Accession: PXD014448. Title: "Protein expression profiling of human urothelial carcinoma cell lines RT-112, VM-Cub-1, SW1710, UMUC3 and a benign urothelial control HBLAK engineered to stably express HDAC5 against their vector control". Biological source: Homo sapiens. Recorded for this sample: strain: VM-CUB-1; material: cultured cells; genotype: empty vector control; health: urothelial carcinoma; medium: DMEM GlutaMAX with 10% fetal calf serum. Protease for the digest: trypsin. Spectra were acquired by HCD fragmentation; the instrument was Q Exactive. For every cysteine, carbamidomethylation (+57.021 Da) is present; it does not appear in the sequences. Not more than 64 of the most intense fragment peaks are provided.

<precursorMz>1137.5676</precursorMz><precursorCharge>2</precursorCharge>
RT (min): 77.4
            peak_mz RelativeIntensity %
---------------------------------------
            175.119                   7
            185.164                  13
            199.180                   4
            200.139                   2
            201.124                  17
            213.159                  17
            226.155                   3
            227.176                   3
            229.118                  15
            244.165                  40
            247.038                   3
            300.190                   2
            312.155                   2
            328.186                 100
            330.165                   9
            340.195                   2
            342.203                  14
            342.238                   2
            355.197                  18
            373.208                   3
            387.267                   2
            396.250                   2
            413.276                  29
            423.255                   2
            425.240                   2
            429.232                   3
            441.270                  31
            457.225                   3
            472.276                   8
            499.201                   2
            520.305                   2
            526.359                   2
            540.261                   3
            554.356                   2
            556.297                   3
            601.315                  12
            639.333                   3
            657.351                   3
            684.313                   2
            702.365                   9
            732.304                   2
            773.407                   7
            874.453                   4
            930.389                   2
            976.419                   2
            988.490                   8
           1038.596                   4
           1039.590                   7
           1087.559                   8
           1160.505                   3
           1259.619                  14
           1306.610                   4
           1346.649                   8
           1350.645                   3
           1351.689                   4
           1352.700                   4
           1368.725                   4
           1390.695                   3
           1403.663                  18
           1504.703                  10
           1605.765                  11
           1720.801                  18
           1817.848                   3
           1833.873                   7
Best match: IVDIIDTTGSGDVNTATEVEPK
Assignment confidence: confident, 99%
Alternative assignments: none found
Mods: none
Theoretical neutral mass: 2273.1275 Da
Precursor error: -3.0 ppm
Explained intensity: 84%
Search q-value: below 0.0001
From protein: Tripeptidyl-peptidase 2 (TPP2, P29144)
Location: 64-85
Measured neutral mass: 2273.121 Da
Order not fixed by the main ion series: I1-V2, G11-D12, P21-K22
Marked peaks: 244.17 (y2 +PK); 373.21 (y3 +E); 472.28 (y4 +V); 601.32 (y5 +E); 702.37 (y6 +T); 773.41 (y7 +A); 874.45 (y8 +T); 988.49 (y9 +N); 1087.56 (y10 +V); 1259.62 (y12 +GD); 1346.65 (y13 +S); 1403.66 (y14 +G); 1504.70 (y15 +T); 1605.77 (y16 +T); 1720.80 (y17 +D); 1833.87 (y18 +I); 213.16 (b2 +IV); 328.19 (b3 +D); 441.27 (b4 +I); 554.36 (b5 +I); 226.16 (y2-H2O); 355.20 (y3-H2O); 423.26 (b4-H2O); 185.16 (a2); 300.19 (a3); 413.28 (a4); 526.36 (a5); 199.18 (internal II-CO); 201.12 (internal DI-CO); 227.18 (internal II); 229.12 (internal DI); 312.16 (internal IDT-H2O); 330.17 (internal IDT); 342.20 (internal DII); 457.23 (internal DIID)